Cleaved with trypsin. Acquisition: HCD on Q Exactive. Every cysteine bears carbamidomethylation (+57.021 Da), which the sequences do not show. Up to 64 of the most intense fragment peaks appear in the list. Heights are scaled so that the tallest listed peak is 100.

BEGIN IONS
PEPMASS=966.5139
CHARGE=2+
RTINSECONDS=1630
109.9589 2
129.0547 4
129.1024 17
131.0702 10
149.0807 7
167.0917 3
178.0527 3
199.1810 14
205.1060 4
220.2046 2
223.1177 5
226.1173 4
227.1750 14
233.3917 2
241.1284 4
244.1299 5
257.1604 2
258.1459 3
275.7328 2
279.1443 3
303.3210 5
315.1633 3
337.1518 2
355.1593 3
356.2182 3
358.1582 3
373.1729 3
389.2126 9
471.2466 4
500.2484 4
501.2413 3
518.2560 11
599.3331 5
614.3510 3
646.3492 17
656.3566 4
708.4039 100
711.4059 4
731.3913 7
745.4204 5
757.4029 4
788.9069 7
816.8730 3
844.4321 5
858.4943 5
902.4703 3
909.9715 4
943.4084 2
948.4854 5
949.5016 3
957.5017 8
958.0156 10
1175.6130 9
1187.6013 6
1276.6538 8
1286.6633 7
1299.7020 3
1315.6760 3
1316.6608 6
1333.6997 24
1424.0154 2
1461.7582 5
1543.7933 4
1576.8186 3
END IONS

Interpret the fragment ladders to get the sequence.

A neutral mass of 1931.013 Da follows from the precursor at m/z 966.5139 with charge 2+.

Stepping through the y ions from the C-terminus, beginning from water plus a proton (19.018):
y? 389.2126: +370.1948 = a gap that this step does not resolve
y? 518.2560: +129.0434 = E
y? 646.3492: +128.0932 = K
y? 745.4204: +99.0712 = V
y? 858.4943: +113.0739 = L/I
y? 1175.6130: +317.1187 = a gap that could be M + W
y? 1276.6538: +101.0408 = T
y? 1461.7582: +185.1044 = a gap that could be G + K
Between the last y ion and the whole peptide (MH+): 470.26 = a gap that this step does not resolve

The b ladder begins at 1.007 (a proton) and is read from the N-terminus:
b2 227.1750: +226.1677 = perhaps L/I + L/I
b3 356.2182: +129.0432 = E
b4 471.2466: +115.0284 = D
b5 599.3331: +128.0865 = K
b6 656.3566: +57.0235 = G
b7 757.4029: +101.0463 = T
b8 844.4321: +87.0292 = S
b? 1187.6013: +343.1692 = a gap that this step does not resolve
b? 1286.6633: +99.0620 = V
b? 1543.7933: +257.1300 = a gap that could be A + W, or E + K, or R + T
(MH+ - H2O) less the final b ion: 370.22 = a gap that this step does not resolve

Across the two ladders, b 844.4321 to the complement of y 858.4943: 230.10 = a gap that could be E + T, or M + V

Putting the steps together: <gap 226.1677>EDKGTS<gap 230.10>LVKE<gap 370.1948>. This is not a full sequence. Leu and Ile weigh the same, so both are written L.

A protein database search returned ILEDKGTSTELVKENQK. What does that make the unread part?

The gap of 226.1677 is IL, calculated 226.168.
The gap of 230.10 is TE, calculated 230.090.
The gap of 370.1948 is NQK, calculated 370.196.
Peptide mass: 1931.021 Da (calculated).

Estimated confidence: 0.99
Peak identities: 129.1024 -> y1-H2O+, 199.1810 -> a2+, 227.1750 -> b2+, 244.1299 -> int(DK), 257.1604 -> y2-H2O+, 258.1459 -> y2-NH3+, 356.2182 -> b3+, 358.1582 -> int(LED), 389.2126 -> y3+, 471.2466 -> b4+, 500.2484 -> y4-H2O+, 518.2560 -> y4+, 599.3331 -> b5+, 646.3492 -> y5+, 656.3566 -> b6+, 731.3913 -> y13++, 745.4204 -> y6+, 757.4029 -> b7+, 788.9069 -> y14++, 844.4321 -> b8+, 858.4943 -> y7+, 909.9715 -> y16++, 957.5017 -> p-H2O++, 958.0156 -> p-NH3++, 1175.6130 -> y10+, 1187.6013 -> b11+, 1276.6538 -> y11+, 1286.6633 -> b12+, 1315.6760 -> y12-H2O+, 1316.6608 -> y12-NH3+, 1333.6997 -> y12+, 1461.7582 -> y13+, 1543.7933 -> b14+, 1576.8186 -> y14+